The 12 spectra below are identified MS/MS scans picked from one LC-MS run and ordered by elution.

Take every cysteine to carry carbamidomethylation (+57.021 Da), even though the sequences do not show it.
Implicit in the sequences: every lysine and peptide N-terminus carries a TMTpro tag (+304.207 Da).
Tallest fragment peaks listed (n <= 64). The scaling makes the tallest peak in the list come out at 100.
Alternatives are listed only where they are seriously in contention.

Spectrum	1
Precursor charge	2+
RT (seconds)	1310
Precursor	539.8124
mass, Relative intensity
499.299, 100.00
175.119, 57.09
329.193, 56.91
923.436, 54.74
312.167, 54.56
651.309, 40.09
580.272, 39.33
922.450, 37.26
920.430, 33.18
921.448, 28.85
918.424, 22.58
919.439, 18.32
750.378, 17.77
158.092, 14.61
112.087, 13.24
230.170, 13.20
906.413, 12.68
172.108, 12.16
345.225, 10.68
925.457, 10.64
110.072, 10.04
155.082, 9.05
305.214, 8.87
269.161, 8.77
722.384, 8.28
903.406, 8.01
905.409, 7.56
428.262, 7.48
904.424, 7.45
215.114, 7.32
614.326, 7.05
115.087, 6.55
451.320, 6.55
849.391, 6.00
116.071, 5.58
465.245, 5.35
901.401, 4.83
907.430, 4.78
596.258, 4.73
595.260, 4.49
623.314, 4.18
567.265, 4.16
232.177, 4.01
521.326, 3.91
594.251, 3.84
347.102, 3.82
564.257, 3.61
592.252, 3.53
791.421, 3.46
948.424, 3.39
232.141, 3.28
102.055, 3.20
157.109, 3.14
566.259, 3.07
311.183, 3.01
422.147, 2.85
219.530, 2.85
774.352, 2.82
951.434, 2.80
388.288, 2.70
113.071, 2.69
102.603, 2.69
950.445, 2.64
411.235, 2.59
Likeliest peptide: QTAEGLR 90%
Bonds covered: 3 of 6
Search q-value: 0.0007
Protein: Photosynthetic NDH subunit of lumenal location 2, chloroplastic (PNSL2, Q9XI73)
Marked peaks:
mz,ion
175.12,y1
345.23,y3
791.42,b5
157.11,y1-H2O
158.09,y1-NH3
102.06,immonium E
112.09,immonium R-NH3
305.21,whole tag
Probably co-isolated: CDAVPGR (2+), giving y2 232.14, y3 329.19, y4 428.26, y5 499.30, b2 580.27, y6 614.33, b3 651.31, b4 750.38

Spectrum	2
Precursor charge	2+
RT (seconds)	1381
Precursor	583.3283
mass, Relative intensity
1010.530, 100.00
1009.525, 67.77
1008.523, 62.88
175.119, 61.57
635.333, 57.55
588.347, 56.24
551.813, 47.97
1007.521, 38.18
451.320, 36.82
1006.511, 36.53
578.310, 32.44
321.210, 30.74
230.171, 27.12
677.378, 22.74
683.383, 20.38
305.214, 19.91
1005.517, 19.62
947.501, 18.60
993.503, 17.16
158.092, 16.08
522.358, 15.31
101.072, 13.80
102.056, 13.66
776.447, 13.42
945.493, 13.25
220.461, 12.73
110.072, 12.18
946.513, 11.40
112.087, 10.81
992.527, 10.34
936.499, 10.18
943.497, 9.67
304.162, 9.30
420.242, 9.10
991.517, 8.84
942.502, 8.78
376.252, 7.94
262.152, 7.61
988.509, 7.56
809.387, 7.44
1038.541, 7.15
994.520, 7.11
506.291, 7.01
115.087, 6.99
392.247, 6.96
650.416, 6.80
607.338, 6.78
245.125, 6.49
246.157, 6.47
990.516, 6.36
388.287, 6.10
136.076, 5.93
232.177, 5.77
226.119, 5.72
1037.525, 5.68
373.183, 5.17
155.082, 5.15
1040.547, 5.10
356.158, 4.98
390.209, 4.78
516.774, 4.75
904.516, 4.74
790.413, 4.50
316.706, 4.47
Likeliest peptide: ASDVVQSR 99%
Bonds covered: 6 of 7
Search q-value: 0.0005
Marked peaks:
mz,ion
175.12,y1
262.15,y2
390.21,y3
588.35,y5
790.41,y7
376.25,b1
578.31,b3
677.38,b4
776.45,b5
904.52,b6
158.09,y1-NH3
245.13,y2-NH3
373.18,y3-NH3
101.07,immonium Q
112.09,immonium R-NH3
305.21,whole tag

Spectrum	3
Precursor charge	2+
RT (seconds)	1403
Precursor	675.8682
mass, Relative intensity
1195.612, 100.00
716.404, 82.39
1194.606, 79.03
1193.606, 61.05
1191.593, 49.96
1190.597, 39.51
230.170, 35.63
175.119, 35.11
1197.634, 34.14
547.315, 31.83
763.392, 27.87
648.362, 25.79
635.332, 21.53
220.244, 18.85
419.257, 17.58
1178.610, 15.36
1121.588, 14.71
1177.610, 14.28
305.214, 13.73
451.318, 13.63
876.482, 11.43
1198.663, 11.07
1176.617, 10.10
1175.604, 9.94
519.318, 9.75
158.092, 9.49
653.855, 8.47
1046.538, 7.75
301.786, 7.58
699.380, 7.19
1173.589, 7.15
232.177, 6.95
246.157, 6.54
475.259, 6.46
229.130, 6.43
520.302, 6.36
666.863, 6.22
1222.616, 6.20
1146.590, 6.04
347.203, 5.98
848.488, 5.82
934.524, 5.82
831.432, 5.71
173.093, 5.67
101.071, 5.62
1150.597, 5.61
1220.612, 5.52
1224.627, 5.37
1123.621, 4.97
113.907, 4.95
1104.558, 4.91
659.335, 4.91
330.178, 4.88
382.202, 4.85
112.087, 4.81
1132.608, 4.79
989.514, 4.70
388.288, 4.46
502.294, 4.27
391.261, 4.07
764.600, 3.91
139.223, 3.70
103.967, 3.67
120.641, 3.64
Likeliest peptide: GGTDQLQTAR 99%
Bonds covered: 8 of 9
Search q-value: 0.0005
Protein: Syntaxin-121 (SYP121, Q9ZSD4)
Marked peaks:
mz,ion
175.12,y1
246.16,y2
347.20,y3
475.26,y4
716.40,y6
831.43,y7
419.26,b2
520.30,b3
635.33,b4
763.39,b5
876.48,b6
1176.62,b9
158.09,y1-NH3
229.13,y2-NH3
330.18,y3-NH3
699.38,y6-NH3
502.29,b3-H2O
391.26,a2
666.86,parent-H2O^2
101.07,immonium Q
112.09,immonium R-NH3
305.21,whole tag

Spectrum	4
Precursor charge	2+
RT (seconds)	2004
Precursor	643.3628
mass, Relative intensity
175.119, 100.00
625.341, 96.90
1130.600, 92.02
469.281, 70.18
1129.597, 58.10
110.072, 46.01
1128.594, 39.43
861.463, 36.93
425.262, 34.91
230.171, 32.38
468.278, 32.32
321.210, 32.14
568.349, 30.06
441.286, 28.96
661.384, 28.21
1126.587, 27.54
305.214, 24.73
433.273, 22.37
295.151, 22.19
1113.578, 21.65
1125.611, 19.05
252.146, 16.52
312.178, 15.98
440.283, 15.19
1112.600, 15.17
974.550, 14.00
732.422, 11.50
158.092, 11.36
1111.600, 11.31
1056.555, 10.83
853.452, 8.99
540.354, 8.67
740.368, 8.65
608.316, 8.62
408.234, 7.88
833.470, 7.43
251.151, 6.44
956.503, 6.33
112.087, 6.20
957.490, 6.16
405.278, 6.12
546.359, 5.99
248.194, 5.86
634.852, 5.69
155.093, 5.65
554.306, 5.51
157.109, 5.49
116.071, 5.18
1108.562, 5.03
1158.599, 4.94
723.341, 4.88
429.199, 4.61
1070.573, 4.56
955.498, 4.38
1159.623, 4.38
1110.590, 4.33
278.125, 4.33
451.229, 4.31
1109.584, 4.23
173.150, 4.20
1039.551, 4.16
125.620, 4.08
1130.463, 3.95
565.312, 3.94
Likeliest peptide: QLDAEIHR 99%
Bonds covered: 7 of 7
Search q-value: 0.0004
Marked peaks:
mz,ion
175.12,y1
312.18,y2
425.26,y3
554.31,y4
625.34,y5
740.37,y6
853.45,y7
433.27,b1
546.36,b2
661.38,b3
732.42,b4
861.46,b5
974.55,b6
1111.60,b7
157.11,y1-H2O
158.09,y1-NH3
295.15,y2-NH3
408.23,y3-NH3
608.32,y5-NH3
723.34,y6-NH3
405.28,a1
833.47,a5
634.85,parent-NH3^2
251.15,int. IH
429.20,int. LDAE
451.23,int. AEIH
110.07,immonium H
112.09,immonium R-NH3
305.21,whole tag
1112.60,b7+i

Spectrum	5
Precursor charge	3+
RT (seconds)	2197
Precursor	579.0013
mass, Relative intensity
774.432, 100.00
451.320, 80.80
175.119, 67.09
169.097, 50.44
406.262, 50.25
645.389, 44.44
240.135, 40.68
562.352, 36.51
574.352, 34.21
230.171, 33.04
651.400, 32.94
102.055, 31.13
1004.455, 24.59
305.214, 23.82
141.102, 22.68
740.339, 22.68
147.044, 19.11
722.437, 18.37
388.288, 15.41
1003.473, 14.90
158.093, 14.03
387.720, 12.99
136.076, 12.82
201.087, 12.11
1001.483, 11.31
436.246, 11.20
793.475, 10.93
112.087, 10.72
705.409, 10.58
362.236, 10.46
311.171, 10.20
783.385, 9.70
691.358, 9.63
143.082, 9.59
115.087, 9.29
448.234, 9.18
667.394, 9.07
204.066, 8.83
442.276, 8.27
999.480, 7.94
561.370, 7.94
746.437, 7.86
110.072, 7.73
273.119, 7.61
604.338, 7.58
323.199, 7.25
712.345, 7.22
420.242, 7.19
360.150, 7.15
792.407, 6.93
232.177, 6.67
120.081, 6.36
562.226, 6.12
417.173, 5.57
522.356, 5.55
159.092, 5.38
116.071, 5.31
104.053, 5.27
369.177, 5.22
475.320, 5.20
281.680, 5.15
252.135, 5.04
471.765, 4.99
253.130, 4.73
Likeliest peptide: TPAAEPAAAAEK 99%
Bonds covered: 8 of 11
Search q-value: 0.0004
Marked peaks:
mz,ion
451.32,y1
651.40,y3
722.44,y4
793.48,y5
406.26,b1
574.35,b3
645.39,b4
774.43,b5
562.35,y2-H2O
281.68,y2-H2O^2
705.41,y4-NH3
475.32,a2
746.44,a5
240.14,int. PAA
311.17,int. PAAA
369.18,int. PAAE
102.06,immonium E
305.21,whole tag

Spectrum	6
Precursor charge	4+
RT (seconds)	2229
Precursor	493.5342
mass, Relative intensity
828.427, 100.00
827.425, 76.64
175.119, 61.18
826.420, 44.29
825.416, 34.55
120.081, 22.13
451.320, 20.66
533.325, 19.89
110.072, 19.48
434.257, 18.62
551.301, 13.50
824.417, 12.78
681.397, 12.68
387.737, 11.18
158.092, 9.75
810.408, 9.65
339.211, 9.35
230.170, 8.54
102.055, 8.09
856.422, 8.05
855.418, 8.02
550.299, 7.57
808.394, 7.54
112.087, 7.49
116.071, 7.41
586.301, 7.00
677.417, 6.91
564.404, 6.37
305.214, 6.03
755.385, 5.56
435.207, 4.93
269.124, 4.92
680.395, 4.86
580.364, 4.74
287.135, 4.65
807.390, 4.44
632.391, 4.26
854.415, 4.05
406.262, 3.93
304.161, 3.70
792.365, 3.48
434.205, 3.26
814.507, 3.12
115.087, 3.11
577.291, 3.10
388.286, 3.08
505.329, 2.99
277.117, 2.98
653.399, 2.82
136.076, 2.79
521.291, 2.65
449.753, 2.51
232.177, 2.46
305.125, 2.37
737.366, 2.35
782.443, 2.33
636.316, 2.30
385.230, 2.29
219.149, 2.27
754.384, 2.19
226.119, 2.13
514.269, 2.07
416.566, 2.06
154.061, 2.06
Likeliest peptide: EVVHEESGHVLK 99%
Bonds covered: 9 of 11
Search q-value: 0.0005
Marked peaks:
mz,ion
451.32,y1
564.40,y2
434.26,b1
533.33,b2
632.39,b3
385.23,b4^2
449.75,b5^2
514.27,b6^2
586.30,b8^2
577.29,b8-H2O^2
406.26,a1
505.33,a2
102.06,immonium E
110.07,immonium H
305.21,whole tag

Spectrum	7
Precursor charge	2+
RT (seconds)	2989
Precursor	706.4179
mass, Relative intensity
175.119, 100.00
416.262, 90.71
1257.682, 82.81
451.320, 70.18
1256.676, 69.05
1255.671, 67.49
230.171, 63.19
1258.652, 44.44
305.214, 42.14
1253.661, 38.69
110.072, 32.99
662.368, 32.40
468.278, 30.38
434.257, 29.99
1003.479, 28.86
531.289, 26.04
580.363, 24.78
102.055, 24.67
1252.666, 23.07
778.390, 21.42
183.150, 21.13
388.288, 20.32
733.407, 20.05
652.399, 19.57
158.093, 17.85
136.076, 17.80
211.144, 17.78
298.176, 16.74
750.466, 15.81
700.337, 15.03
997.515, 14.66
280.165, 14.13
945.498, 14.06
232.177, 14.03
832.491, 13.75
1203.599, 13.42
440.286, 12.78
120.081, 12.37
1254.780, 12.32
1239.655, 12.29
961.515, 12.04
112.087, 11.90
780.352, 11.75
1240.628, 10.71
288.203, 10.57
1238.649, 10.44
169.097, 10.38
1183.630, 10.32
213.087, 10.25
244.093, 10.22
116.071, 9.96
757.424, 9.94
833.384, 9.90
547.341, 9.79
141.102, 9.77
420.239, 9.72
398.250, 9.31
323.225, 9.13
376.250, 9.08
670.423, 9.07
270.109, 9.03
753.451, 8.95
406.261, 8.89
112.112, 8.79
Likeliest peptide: ELDAVEK 90%
Bonds covered: 6 of 6
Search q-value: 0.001
Marked peaks:
mz,ion
451.32,y1
580.36,y2
750.47,y4
434.26,b1
547.34,b2
662.37,b3
733.41,b4
961.52,b6
406.26,a1
102.06,immonium E
305.21,whole tag
Probably co-isolated: YLATEDQIR (2+), giving y1 175.12, y2 288.20, y3 416.26, y4 531.29, b3 652.40, b4 753.45, y8 945.50, b6 997.52

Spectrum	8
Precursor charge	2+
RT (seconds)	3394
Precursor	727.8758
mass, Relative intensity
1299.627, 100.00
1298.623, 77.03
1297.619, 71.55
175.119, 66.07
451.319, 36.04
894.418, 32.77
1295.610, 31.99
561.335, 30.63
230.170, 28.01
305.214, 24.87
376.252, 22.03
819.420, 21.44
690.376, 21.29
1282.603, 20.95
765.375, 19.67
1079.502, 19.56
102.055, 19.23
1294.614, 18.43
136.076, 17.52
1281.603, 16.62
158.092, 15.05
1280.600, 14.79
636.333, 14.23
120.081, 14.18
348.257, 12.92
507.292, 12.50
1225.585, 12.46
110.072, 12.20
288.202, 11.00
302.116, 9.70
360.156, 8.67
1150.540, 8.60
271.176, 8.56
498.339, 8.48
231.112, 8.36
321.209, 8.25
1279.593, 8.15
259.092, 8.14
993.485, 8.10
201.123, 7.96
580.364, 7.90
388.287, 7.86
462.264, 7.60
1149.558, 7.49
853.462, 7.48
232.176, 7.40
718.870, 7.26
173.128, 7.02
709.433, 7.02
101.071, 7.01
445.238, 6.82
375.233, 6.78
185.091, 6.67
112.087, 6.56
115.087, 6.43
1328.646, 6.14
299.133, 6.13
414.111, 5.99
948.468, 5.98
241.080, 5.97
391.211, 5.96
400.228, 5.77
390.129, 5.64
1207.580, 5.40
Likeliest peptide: AMEEEVSSLR 99%
Bonds covered: 9 of 9
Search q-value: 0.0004
Marked peaks:
mz,ion
175.12,y1
288.20,y2
375.23,y3
462.26,y4
561.34,y5
690.38,y6
819.42,y7
948.47,y8
1079.50,y9
376.25,b1
507.29,b2
636.33,b3
765.38,b4
894.42,b5
993.49,b6
158.09,y1-NH3
271.18,y2-NH3
445.24,y4-NH3
348.26,a1
718.87,parent-H2O^2
390.13,int. MEE
102.06,immonium E
112.09,immonium R-NH3
305.21,whole tag

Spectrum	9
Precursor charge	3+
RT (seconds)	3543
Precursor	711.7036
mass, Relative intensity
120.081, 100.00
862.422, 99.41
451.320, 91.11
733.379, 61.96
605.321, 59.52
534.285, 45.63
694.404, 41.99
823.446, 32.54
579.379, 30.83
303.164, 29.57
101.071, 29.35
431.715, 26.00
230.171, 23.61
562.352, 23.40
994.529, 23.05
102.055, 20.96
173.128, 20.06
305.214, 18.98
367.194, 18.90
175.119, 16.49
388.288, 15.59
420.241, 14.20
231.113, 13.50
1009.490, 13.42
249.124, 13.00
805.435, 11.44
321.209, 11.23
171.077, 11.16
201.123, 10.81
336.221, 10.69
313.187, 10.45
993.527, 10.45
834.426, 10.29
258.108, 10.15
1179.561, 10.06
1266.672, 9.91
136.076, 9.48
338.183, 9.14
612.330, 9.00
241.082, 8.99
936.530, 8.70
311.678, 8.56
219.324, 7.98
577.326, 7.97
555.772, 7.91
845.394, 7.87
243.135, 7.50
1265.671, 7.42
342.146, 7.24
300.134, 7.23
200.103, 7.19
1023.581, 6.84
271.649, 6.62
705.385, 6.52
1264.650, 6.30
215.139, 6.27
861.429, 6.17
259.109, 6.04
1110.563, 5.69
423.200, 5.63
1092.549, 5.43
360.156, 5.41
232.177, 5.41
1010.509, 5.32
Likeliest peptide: DNAQEFTSLEDQK 99%
Bonds covered: 11 of 12
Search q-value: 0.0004
Marked peaks:
mz,ion
451.32,y1
579.38,y2
694.40,y3
823.45,y4
936.53,y5
420.24,b1
534.29,b2
605.32,b3
733.38,b4
862.42,b5
1009.49,b6
562.35,y2-NH3
805.44,y4-H2O
845.39,b5-NH3
1179.56,b8-H2O
577.33,a3
705.39,a4
834.43,a5
173.13,int. SL-CO
200.10,int. AQ
201.12,int. SL
215.14,int. LE-CO
231.11,int. FT-H2O
243.14,int. LE
249.12,int. FT
258.11,int. QE
101.07,immonium Q
102.06,immonium E
120.08,immonium F
305.21,whole tag

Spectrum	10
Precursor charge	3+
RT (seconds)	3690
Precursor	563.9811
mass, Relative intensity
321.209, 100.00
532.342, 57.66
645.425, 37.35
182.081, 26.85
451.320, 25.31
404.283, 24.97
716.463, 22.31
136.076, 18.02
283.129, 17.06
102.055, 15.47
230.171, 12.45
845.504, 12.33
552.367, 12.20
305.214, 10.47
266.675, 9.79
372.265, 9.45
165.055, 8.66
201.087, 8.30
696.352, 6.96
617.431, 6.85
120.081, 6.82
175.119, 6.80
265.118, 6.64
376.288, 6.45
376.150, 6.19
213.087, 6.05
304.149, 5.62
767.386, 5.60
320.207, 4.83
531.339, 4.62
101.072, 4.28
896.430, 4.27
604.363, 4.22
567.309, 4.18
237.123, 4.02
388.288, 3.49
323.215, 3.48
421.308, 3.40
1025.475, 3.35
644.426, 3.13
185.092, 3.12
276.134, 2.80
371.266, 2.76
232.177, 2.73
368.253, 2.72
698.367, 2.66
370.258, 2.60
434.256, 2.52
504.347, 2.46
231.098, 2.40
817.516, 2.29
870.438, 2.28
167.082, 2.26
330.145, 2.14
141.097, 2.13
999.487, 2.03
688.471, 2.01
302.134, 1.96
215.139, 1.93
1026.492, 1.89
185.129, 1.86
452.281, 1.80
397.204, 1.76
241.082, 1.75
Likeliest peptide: FDEAEEITK 90%
Bonds covered: 8 of 8
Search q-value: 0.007
Marked peaks:
mz,ion
451.32,y1
552.37,y2
452.28,b1
567.31,b2
696.35,b3
767.39,b4
896.43,b5
1025.48,b6
102.06,immonium E
120.08,immonium F
305.21,whole tag

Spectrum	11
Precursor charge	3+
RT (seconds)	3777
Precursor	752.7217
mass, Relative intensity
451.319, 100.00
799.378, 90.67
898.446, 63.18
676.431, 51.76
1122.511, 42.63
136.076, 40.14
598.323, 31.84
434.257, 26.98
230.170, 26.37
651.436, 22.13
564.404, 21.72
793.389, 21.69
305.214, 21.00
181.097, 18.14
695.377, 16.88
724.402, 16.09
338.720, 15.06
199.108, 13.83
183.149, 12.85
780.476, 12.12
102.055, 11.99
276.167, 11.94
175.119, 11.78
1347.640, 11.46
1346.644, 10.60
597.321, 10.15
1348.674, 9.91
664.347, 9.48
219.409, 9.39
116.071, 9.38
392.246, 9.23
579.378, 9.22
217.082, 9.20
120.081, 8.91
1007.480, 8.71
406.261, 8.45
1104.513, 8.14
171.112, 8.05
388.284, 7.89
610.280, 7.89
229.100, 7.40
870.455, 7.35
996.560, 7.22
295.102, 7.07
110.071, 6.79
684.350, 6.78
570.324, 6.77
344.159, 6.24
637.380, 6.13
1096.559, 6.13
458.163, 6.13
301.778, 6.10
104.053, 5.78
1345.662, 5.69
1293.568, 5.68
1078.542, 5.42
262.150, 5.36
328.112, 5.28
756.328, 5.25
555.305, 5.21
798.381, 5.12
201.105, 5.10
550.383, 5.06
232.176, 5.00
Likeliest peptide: TEEEVDDPMMVPQK 99%
Bonds covered: 8 of 13
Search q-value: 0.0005
Marked peaks:
mz,ion
451.32,y1
579.38,y2
676.43,y3
338.72,y3^2
406.26,b1
664.35,b3
793.39,b4
1007.48,b6
1122.51,b7
328.11,int. DDP
102.06,immonium E
104.05,immonium M
305.21,whole tag

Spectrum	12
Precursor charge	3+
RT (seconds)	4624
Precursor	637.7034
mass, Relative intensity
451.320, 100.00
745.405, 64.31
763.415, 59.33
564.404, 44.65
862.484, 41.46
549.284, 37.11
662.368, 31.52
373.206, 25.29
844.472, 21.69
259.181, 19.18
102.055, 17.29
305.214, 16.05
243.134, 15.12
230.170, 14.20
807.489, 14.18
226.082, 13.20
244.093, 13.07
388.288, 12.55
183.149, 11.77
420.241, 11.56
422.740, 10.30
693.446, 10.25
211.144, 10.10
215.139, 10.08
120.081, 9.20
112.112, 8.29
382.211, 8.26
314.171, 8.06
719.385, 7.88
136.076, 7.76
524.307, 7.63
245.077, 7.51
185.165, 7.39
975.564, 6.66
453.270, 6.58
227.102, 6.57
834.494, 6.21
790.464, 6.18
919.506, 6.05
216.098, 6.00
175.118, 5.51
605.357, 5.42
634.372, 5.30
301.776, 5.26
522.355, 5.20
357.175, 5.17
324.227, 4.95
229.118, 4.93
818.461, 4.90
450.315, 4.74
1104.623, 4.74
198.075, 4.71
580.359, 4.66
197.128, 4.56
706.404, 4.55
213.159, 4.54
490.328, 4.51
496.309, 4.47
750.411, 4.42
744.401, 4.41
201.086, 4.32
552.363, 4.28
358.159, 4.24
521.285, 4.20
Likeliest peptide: DEITVLENELK 99%
Bonds covered: 10 of 10
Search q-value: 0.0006
Marked peaks:
mz,ion
451.32,y1
564.40,y2
693.45,y3
807.49,y4
420.24,b1
549.28,b2
662.37,b3
763.42,b4
862.48,b5
975.56,b6
790.46,y4-NH3
919.51,y5-NH3
745.41,b4-H2O
844.47,b5-H2O
521.29,a2
634.37,a3
834.49,a5
185.17,int. VL-CO
197.13,int. IT-H2O
213.16,int. VL
215.14,int. IT
216.10,int. EN-CO
226.08,int. EN-H2O
243.13,int. EI
244.09,int. EN
357.18,int. LEN
102.06,immonium E
305.21,whole tag

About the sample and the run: The biological source of the sample is Arabidopsis thaliana. Conditions of this sample: material: seedlings; medium: MS solid medium. The proteins had been digested by trypsin. Peptides were fragmented with HCD and the spectra were recorded on Q Exactive HF.